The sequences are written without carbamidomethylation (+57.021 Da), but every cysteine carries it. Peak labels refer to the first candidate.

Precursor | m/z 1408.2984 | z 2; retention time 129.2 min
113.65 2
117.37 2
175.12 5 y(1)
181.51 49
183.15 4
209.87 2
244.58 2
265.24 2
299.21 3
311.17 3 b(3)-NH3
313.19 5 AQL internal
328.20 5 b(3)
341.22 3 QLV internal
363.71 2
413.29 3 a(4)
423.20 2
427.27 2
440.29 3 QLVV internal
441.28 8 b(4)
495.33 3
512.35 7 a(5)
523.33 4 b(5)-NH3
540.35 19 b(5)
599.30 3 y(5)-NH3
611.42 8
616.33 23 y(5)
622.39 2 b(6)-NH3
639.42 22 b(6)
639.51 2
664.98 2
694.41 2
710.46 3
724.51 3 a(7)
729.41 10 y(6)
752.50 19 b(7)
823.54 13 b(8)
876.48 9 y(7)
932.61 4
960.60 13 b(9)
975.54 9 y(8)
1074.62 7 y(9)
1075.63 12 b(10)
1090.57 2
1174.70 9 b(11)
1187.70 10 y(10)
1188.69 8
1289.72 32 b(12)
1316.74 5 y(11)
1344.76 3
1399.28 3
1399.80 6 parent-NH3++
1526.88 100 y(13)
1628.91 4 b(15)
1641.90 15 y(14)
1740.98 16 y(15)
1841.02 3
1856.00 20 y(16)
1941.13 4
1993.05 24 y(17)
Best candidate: KAQLVVIAHDVDPIELVVFLPALCR
Confidence: 0.99
Molecular formula: C130H215N33O34S
Calculated mass: 2814.5830 Da
Intensity explained: 79%
Bond coverage: 18 of 24
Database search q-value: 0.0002
Protein: Large ribosomal subunit protein eL8 (RPL7A, P62424)
Position in protein: 151-175
Organism: Homo sapiens
Order taken from the database: K1-Q3, P13-I14, P21-C24

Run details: The sample originates from Homo sapiens. The study asks which post-translational modifications leucyl-tRNA synthetase (LARS) acquires when cells are stimulated with amino acids, linked to its lysosomal, mTORC1-activating role. FLAG-tagged LARS expressed in HEK293T cells was affinity-purified after 24 h amino acid starvation or after 1 h amino acid restimulation, and the LARS gel band was analysed for phosphorylation. The sample: strain: HEK293T; material: cells; genotype: overexpression of FLAG-tagged LARS; extract: anti-FLAG affinity purification, in-gel digest of LARS band. Enzyme: trypsin. Mass spectrometer: Orbitrap Eclipse.